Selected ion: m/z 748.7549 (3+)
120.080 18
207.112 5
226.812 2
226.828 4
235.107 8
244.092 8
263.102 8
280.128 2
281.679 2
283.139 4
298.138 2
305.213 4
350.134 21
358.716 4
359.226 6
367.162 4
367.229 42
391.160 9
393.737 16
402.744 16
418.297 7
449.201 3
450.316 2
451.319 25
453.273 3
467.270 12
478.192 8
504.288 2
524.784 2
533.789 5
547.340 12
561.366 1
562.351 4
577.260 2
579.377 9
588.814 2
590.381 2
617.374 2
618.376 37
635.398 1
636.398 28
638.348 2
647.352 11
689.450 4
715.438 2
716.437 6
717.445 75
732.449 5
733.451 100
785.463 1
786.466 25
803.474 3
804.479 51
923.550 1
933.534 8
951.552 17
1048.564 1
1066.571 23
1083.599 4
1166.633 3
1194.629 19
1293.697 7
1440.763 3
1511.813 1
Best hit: [+304.2071]-LEAVSFDQVFAPGQK[+304.2071] 99%
Elemental formula: C91[13C]14H164N20[15N]4O29
Monoisotopic mass: 2243.2447 Da
Mass error: -0.8 ppm
Backbone bonds with an ion: 14 of 14
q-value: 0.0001
Protein match: EF-hand domain-containing protein (Bd2723, Q6MJP7)
Position in protein: 160-174
Fragment annotation: 733.451 (y4), 717.445 (b4), 804.479 (b5), 367.229 (y4^2), 618.376 (b3), 636.398 (y3), 786.466 (b5-18), 451.319 (y1), 1066.571 (b7), 350.134 (internal-SFD), 1194.629 (b8), 120.080 (imm(F)), 951.552 (b6), 402.744 (y5^2), 547.340 (b2), 647.352 (y9^2), 579.377 (y2), 391.160 (internal-FDQ), 933.534 (b6-18), 235.107 (internal-SF), 478.192 (internal-SFDQ), 263.102 (internal-FD), 244.092 (internal-DQ), 1293.697 (b9), 418.297 (b1), 207.112 (internal-SF-28), 305.213 (cleaved tag), 689.450 (a4), 562.351 (y2-17), 358.716 (y4-17^2), 283.139 (internal-PGQ), 1440.763 (b10), 1166.633 (a8), 449.201 (internal-VSFD), 281.679 (y2-17^2), 715.438 (y4-18), 590.381 (a3), 638.348 (y9-18^2), 1048.564 (b7-18), 1511.813 (b11), 923.550 (a6), 561.366 (y2-18)

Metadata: In terms of species, the sample is from Bdellovibrio bacteriovorus HD100. Sample conditions: strain: HD100 and K-12 MG1655; material: cell pellet; genotype: wild type; medium: Ca/HEPES buffer. Digest: trypsin. Run on Orbitrap Fusion Lumos.